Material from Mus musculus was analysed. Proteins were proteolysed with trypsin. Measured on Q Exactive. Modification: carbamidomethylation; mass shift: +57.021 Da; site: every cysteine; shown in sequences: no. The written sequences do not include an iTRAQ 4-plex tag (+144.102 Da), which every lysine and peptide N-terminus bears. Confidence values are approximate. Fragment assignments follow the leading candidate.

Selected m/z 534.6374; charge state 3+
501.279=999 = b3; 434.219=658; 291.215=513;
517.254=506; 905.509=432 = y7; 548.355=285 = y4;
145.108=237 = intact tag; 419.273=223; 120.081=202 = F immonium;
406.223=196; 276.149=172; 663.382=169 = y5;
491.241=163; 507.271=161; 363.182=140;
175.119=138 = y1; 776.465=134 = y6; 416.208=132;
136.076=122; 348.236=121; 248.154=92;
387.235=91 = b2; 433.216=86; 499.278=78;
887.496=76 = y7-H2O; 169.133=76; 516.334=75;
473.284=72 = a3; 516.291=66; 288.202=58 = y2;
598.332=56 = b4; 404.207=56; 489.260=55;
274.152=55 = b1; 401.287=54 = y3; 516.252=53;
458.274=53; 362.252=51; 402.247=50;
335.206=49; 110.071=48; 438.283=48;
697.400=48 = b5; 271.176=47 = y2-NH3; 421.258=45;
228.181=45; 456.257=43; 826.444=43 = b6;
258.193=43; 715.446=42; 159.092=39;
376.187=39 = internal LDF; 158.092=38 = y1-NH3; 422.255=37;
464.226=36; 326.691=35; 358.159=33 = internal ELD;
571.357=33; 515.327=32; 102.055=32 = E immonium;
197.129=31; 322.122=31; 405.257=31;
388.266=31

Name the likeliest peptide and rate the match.
1. ELNPVELDFLLR (99%)